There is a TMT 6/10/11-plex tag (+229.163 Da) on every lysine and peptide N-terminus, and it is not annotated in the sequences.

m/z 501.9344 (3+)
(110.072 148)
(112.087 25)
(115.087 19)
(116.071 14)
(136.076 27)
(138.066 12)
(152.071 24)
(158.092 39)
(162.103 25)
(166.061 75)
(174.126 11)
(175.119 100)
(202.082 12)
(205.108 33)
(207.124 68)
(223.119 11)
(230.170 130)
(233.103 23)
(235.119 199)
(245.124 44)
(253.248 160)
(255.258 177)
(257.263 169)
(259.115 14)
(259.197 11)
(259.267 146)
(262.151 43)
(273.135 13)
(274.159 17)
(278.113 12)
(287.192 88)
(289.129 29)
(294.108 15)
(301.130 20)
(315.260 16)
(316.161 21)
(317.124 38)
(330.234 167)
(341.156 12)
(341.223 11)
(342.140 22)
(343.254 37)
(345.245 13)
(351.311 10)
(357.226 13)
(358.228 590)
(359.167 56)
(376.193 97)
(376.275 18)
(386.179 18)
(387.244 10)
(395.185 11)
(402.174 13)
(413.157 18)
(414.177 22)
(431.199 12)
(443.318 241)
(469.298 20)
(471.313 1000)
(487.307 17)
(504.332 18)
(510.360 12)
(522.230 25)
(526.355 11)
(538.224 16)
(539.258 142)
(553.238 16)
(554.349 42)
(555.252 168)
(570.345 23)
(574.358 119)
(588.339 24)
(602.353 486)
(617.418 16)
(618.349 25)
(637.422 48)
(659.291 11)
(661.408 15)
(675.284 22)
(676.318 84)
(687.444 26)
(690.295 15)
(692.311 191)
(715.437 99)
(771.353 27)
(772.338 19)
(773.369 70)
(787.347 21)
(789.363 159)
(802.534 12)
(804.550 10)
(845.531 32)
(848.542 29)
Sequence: GALMLPH[Oxidation]YNSR
Estimated confidence: good
Next best: GALMLP[Oxidation]HYNSR [speculative]
PTMs: oxidation on H7; Chemical formula: C63[13C]4H107N18[15N]O18S; Monoisotopic mass: 1502.7867 Da; Bond coverage: 10 of 10; Measured neutral mass: 1502.781 Da
Explained peaks (first sequence): b3 at 471.313 | b2 at 358.228 | b4 at 602.353 | a3 at 443.318 | y5 at 692.311 | a2 at 330.234 | y6 at 789.363 | immonium H at 110.072 | y4 at 539.258 | intact tag at 230.170 | a4 at 574.358 | y1 at 175.119 | b5 at 715.437 | y3 at 376.193 | b1 at 287.192 | y3-NH3 at 359.167 | y2-NH3 at 245.124 | y2 at 262.151 | y1-NH3 at 158.092 | int. H[Oxidation]Y at 317.124 | int. H[Oxidation]Y-CO at 289.129 | immonium Y at 136.076 | y6-H2O at 771.353 | a5 at 687.444 | immonium R-NH3 at 112.087 | y4-NH3 at 522.230 | y5-NH3 at 675.284 | int. PH[Oxidation]Y at 414.177 | y6-NH3 at 772.338 | y6-H2O++ at 386.179 | int. YN at 278.113 | int. NS at 202.082 | a1 at 259.197 | y6++ at 395.185

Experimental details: The sample derives from Lathyrus oleraceus subsp. oleraceus. Recorded for this sample: material: seed protein isolate. The protease here was trypsin. Instrument used: Q Exactive.